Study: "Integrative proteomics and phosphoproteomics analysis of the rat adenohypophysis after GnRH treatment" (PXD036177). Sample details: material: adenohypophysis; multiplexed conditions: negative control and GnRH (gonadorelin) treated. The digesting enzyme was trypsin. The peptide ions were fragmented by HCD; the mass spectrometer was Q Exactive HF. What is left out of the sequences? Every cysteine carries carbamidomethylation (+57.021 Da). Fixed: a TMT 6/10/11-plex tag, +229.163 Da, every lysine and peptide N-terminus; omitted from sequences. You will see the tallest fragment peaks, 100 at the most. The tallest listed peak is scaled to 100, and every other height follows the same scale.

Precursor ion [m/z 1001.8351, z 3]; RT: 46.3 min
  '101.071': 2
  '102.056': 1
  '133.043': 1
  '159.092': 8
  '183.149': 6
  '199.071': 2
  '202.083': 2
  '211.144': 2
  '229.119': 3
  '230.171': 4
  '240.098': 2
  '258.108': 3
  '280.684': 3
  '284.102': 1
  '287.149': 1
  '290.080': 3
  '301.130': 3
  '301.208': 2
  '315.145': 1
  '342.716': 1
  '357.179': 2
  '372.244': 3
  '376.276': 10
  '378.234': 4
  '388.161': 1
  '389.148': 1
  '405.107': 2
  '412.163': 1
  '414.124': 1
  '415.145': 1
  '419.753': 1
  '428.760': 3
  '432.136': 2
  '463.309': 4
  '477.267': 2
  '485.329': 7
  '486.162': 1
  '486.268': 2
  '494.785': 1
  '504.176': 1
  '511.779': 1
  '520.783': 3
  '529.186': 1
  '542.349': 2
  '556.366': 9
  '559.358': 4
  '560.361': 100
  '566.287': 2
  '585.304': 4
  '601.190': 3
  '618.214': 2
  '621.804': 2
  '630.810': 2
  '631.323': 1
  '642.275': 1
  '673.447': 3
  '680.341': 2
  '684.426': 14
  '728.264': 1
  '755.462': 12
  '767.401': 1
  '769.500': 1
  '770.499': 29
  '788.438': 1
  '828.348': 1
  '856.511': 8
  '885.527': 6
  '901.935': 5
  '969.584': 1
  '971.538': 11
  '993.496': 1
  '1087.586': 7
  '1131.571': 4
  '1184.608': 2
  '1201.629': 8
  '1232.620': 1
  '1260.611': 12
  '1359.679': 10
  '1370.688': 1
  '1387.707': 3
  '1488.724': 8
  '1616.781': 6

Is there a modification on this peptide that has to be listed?
No modification to report.

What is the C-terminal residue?
K, lysine.

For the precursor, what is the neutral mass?
Neutral mass = 3 × (m/z − 1.00728) = 3002.483 Da.

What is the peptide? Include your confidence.
AALAQATDCEVEQWNSDDPIPSK
Reliability: high

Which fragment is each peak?
imm Q (101.071) | imm E (102.056) | imm C(cam) (133.043) | imm W (159.092) | int(PI-28) (183.149) | int(NS) (202.083) | int(PI) (211.144) | int(EV) (229.119) | cleaved tag (230.171) | int(EQ-18) (240.098) | int(EQ) (258.108) | y3(2+) (280.684) | int(QW-28) (287.149) | int(CE) (290.080) | int(WN) (301.130) | b1 (301.208) | int(QW) (315.145) | int(VEQ) (357.179) | b2 (372.244) | y1 (376.276) | int(WNS) (388.161) | int(CEV) (389.148) | int(DCE) (405.107) | int(SDDP) (415.145) | int(NSDD) (432.136) | y2 (463.309) | b3 (485.329) | int(DCEV) (504.176) | y3-18 (542.349) | b4 (556.366) | y3 (560.361) | y4 (673.447) | b5 (684.426) | b6 (755.462) | y5 (770.499) | b7 (856.511) | y6 (885.527) | b8 (971.538) | y8 (1087.586) | b9 (1131.571) | y9-17 (1184.608) | y9 (1201.629) | a10 (1232.620) | b10 (1260.611) | b11 (1359.679) | y10-17 (1370.688) | y10 (1387.707) | b12 (1488.724) | b13 (1616.781)

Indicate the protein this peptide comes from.
RCG54768, isoform CRA_b (rCG_54768, A6IJ79), residues 28 to 50.

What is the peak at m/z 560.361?
m/z 560.361: y3, the last 3 residues (PSK), charge 1+.

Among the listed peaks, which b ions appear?
b1, b2, b3, b4, b5, b6, b7, b8, b9, b10, b11, b12 and b13.

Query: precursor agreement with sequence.
The calculated m/z is 1001.8305, so the error is +4.6 ppm.